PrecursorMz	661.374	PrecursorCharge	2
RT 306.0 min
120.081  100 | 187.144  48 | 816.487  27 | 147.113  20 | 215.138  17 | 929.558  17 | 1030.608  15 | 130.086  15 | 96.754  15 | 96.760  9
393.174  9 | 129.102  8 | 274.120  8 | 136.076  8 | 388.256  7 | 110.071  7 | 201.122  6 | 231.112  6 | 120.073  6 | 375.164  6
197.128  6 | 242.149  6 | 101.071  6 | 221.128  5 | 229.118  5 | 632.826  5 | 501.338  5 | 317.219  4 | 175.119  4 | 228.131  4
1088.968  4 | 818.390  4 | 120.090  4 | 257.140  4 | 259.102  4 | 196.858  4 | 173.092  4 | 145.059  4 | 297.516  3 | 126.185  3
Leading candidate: GSFTIDSLIAGIK 0.99
Share of listed intensity explained: 75%
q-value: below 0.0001
Source protein: Thioredoxin domain-containing protein (TRIADDRAFT_60230, B3S7N1)
Residues: 557-569
Observed mass: 1320.733 Da
Residues the ladder does not order: G1-S2, D6-L8, G11-I12
Annotated peaks: F immonium 120.081 | y(1)-18 129.102 | y(1)-17 130.086 | b(2) 145.059 | y(1) 147.113 | internal TI-28 187.144 | internal TI-18 197.128 | internal SL 201.122 | internal TI 215.138 | internal ID 229.118 | internal IAG 242.149 | b(3)-18 274.120 | y(3) 317.219 | b(4)-18 375.164 | y(4) 388.256 | b(4) 393.174 | y(5) 501.338 | y(8) 816.487 | y(9) 929.558 | y(10) 1030.608

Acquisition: Organism: Trichoplax sp. H2. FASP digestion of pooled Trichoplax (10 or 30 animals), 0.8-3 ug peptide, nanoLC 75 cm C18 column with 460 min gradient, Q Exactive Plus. The sample: material: whole animals. The proteins had been digested by trypsin. Fragmentation = HCD.